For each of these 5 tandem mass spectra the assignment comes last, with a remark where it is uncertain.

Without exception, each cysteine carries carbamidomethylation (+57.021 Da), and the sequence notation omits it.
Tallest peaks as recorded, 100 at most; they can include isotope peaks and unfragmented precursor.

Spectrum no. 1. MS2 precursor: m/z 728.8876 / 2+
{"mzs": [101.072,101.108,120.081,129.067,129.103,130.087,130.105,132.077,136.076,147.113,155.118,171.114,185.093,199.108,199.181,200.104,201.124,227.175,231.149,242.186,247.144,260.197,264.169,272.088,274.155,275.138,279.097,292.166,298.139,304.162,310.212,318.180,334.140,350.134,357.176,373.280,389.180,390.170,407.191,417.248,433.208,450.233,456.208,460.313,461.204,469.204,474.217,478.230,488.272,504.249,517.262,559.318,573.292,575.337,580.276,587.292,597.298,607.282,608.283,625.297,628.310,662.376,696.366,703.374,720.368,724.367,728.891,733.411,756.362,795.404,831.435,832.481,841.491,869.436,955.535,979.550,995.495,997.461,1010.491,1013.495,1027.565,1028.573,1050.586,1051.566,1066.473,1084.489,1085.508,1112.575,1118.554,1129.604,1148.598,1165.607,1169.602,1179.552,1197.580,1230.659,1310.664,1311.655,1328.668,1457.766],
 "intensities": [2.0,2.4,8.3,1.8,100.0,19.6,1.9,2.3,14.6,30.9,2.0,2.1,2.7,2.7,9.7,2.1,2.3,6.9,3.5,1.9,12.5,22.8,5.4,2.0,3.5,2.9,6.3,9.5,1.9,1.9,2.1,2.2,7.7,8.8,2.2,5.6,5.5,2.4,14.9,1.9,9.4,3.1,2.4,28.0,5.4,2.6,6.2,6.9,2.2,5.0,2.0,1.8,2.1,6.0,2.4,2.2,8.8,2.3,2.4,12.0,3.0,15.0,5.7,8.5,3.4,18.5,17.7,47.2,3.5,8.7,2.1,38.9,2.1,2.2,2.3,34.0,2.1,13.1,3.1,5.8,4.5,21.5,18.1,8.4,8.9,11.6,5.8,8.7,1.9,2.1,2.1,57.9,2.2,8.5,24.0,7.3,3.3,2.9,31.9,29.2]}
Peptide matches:
- KYDAFVASDSLIK (99%)
Theoretical neutral mass: 1455.7609 Da | Protein: Ribosomal protein (BJF96_g1783, A0A2J8DSQ3)
Fragment ions: a1+ (101.11); immonium F (120.08); y1-H2O+ (129.10); y1-NH3+ (130.09); y1-H2O+ iso1 (130.11); immonium Y (136.08); y1+ (147.11); internal-VA (171.11); internal-LI-CO (199.18); internal-SL (201.12); internal-LI (227.18); y2-H2O+ (242.19); internal-FV (247.14); y2+ (260.20); a2+ (264.17); b2-H2O+ (274.16); b2-NH3+ (275.14); internal-YD (279.10); b2+ (292.17); internal-AFV (318.18); internal-DAF (334.14); internal-YDA (350.13); y3+ (373.28); b3-H2O+ (389.18); b3-NH3+ (390.17); b3+ (407.19); b8-NH3++ (433.21); a4+ (450.23); y4+ (460.31); b4-NH3+ (461.20); b4+ (478.23); y5+ (575.34); b5-H2O+ (607.28); b5+ (625.30); y6+ (662.38); precursor-NH3++ (720.37); b6+ (724.37); precursor++ (728.89); y7+ (733.41); b7+ (795.40); y8+ (832.48); y9+ (979.55); b9+ (997.46); y10+ (1050.59); b10-H2O+ (1066.47); b10+ (1084.49); y11-NH3+ (1148.60); y11+ (1165.61); b11-H2O+ (1179.55); b11+ (1197.58); b12+ (1310.66); y12+ (1328.67)

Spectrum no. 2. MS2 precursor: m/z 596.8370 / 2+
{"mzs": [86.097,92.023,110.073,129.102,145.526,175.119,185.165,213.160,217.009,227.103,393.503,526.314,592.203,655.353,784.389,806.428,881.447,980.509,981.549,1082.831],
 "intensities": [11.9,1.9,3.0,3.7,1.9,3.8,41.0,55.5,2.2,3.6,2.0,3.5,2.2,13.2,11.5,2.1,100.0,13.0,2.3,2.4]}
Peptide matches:
- VIVPEETHIR (99%)
Theoretical neutral mass: 1191.6612 Da | Protein: Cytochrome c oxidase subunit 2 (cox2, Q0QJP0)
Fragment ions: immonium L/I (86.10); immonium H (110.07); y1+ (175.12); a2+ (185.17); b2+ (213.16); internal-PE (227.10); y4+ (526.31); y5+ (655.35); y6+ (784.39); y7+ (881.45); y8+ (980.51)

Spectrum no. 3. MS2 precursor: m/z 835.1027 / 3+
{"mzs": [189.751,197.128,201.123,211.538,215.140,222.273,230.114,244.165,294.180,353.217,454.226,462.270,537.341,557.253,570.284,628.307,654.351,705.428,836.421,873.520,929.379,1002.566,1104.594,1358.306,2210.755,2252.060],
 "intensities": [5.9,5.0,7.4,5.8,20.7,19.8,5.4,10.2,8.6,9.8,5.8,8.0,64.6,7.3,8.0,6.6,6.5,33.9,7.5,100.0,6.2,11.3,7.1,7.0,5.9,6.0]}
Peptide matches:
- EITQSLPESTAAATTEPAPAPPVPK (60%)
Fragment ions: internal-PV (197.13); internal-SL (201.12); a2+ (215.14); internal-TQ (230.11); y2+ (244.17); internal-PPV (294.18); y7++ (353.22); b4-H2O+ (454.23); internal-PAPPV (462.27); y5+ (537.34); internal-PESTAA (557.25); b6-H2O+ (654.35); y7+ (705.43); y9+ (873.52); y10+ (1002.57)

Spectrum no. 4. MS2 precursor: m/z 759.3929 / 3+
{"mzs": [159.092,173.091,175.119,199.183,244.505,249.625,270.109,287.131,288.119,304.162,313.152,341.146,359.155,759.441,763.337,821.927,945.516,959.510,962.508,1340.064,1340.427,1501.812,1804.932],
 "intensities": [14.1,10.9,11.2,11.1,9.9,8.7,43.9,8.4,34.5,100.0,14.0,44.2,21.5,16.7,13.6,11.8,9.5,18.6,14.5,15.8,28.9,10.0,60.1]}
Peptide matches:
- ADTALYTAVRPLVAAWSADER (90%)
Theoretical neutral mass: 2275.1597 Da
Fragment ions: immonium W (159.09); internal-TA (173.09); y1+ (175.12); b3-H2O+ (270.11); y2-NH3+ (287.13); b3+ (288.12); y2+ (304.16); b4-H2O+ (341.15); b4+ (359.16); y6+ (763.34); y17++ (959.51); y16+ (1804.93)

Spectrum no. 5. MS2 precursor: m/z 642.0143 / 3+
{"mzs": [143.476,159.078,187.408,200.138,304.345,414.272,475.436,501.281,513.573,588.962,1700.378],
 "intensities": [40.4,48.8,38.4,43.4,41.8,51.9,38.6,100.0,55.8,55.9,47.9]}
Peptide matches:
- SASPLAKPDGSAAAAKPAASR (60%)
Fragment ions: b2+ (159.08); y5+ (501.28)

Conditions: Species of origin: Verticillium dahliae JR2. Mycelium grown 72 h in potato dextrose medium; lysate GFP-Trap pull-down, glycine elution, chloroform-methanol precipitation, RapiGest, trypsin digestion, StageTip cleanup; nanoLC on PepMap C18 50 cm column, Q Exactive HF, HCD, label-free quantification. The digesting enzyme was trypsin. The mass spectrometer was Q Exactive HF. Multiply charged fragments may be listed at their singly charged m/z, since the data were charge-deconvoluted.